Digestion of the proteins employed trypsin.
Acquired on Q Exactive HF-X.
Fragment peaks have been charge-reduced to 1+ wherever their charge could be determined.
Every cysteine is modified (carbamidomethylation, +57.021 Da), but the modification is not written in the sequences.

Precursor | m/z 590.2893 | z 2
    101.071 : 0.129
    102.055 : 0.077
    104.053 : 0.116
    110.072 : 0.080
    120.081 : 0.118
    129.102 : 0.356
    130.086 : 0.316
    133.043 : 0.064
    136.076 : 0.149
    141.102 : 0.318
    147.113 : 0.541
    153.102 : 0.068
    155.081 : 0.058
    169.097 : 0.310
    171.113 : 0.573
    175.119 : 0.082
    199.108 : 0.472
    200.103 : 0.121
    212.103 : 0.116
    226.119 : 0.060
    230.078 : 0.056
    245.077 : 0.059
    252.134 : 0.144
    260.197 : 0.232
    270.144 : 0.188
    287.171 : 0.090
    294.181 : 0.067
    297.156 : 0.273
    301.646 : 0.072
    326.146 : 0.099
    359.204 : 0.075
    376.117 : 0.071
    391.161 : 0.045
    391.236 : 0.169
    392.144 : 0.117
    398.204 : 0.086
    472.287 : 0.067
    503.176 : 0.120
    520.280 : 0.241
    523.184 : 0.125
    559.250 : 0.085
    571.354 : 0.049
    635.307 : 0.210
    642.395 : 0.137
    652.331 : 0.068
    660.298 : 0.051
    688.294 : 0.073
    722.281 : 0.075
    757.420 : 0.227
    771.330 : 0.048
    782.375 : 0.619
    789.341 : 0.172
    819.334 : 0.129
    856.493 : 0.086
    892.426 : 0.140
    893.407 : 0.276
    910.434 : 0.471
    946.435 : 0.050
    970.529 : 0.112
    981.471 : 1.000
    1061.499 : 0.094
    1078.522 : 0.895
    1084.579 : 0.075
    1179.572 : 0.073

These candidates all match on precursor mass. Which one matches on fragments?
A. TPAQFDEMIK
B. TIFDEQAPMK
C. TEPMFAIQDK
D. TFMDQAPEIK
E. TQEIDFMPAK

Pick A, TPAQFDEMIK. The matched b and y ions number 14 for A, 2 for B, 2 for C, 3 for D and 3 for E.

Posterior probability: 99%
Fragment ions:
Q immonium: 101.07
E immonium: 102.06
M immonium: 104.05
F immonium: 120.08
y1-H2O: 129.10
y1-NH3: 130.09
internal PA-CO: 141.10
y1: 147.11
internal PA: 169.10
a2: 171.11
b2: 199.11
internal AQ: 200.10
internal DE: 245.08
b3-H2O: 252.13
y2: 260.20
b3: 270.14
internal PAQ: 297.16
internal DEM: 376.12
internal QFD: 391.16
y3: 391.24
internal FDE: 392.14
b4: 398.20
y4: 520.28
internal FDEM: 523.18
internal PAQFD: 559.25
y5: 635.31
b6: 660.30
internal PAQFDE: 688.29
b7-H2O: 771.33
y6: 782.38
b7: 789.34
y7-H2O: 892.43
y7-NH3: 893.41
y7: 910.43
y8: 981.47
y9-NH3: 1061.50
y9: 1078.52
prec: 1179.57